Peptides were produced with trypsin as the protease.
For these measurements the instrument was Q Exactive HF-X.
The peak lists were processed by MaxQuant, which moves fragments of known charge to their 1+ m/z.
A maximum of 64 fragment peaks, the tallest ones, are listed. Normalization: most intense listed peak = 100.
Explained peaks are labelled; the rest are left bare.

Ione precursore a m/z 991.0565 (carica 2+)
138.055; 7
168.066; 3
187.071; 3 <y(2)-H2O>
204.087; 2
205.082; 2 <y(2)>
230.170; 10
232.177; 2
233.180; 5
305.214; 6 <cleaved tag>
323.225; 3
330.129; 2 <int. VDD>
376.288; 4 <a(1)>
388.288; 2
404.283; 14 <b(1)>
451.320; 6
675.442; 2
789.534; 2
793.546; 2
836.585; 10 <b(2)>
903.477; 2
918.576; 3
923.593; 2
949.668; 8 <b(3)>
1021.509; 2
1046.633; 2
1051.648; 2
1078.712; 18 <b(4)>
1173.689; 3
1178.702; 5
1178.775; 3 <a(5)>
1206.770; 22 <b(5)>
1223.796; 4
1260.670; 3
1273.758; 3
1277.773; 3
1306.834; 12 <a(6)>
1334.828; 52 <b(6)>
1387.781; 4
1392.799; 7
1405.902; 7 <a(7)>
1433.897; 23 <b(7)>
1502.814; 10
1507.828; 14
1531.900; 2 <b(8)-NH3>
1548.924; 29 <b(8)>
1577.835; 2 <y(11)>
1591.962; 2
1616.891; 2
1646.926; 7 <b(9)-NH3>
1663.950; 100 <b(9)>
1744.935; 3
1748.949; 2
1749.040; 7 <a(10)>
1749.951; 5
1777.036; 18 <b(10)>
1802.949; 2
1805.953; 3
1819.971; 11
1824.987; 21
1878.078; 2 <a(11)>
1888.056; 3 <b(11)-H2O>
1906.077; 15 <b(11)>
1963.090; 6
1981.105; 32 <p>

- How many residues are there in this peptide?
  It contains 12 residues.

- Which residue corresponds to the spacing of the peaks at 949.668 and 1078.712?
  The match is glutamate (E): gap 129.044, residue mass 129.043.

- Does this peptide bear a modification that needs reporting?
  Modified: yes (a TMTpro tag on the N-terminus and a TMTpro tag on K2).

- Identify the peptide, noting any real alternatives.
  [TMTpro]-VK[TMTpro]LEQQVDDLEG (prob. 99%)